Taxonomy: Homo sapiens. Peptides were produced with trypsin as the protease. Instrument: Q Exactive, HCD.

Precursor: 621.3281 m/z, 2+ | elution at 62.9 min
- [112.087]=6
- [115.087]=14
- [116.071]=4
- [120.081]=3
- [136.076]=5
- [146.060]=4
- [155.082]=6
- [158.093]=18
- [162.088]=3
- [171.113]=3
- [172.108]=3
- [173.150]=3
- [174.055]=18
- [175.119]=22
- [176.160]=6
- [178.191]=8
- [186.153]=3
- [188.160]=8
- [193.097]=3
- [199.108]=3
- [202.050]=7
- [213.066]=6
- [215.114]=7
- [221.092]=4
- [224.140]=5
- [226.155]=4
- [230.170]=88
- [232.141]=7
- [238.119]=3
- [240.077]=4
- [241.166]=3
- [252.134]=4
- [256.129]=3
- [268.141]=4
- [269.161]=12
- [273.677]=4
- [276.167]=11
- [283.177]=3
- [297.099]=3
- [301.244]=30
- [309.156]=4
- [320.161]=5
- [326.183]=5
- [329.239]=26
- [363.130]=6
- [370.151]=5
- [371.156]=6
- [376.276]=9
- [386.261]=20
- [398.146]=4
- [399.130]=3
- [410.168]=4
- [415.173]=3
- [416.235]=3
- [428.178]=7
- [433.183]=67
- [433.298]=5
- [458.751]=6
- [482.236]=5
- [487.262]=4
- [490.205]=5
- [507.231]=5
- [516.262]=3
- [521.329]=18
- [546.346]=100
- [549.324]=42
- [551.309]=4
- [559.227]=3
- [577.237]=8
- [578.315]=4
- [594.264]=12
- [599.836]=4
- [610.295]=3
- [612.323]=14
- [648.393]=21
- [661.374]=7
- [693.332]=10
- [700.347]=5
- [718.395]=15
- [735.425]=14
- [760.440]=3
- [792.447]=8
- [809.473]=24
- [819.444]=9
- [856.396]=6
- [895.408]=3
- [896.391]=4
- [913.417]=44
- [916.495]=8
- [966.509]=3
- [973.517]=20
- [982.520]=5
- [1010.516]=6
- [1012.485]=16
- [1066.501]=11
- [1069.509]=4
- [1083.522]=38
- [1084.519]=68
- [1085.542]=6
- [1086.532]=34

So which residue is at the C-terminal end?
R, that is, arginine.

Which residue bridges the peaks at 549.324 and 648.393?
Here the gap is 99.069, a match for valine (V) with its residue mass of 99.068.

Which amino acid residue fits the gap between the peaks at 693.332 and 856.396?
Gap: 163.064 | Match: tyrosine (Y) | Residue mass: 163.063

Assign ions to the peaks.
175.119: y1, 232.141: y2, 507.231: y4, 594.264: y5, 693.332: y6, 856.396: y7, 913.417: y8, 329.239: b1, 386.261: b2, 549.324: b3, 648.393: b4, 735.425: b5, 792.447: b6, 1010.516: b7, 158.093: y1-NH3, 215.114: y2-NH3, 433.183: y3-NH3, 490.205: y4-NH3, 577.237: y5-NH3, 895.408: y8-H2O, 896.391: y8-NH3, 301.244: a1, 521.329: a3, 982.520: a7, 612.323: parent-H2O++, 320.161: int(GYV), 363.130: int(SGW[Dioxidation]), 112.087: R-NH3 immonium, 136.076: Y immonium, 230.170: whole tag

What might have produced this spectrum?
1. [TMT6plex]-VGYVSGW[Dioxidation]GR - probable

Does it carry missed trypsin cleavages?
No.

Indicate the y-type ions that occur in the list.
y1, y2, y4, y5, y6, y7 and y8.

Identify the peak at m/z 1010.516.
m/z 1010.516, ion b7, the first 7 residues (VGYVSGW), charge 1+.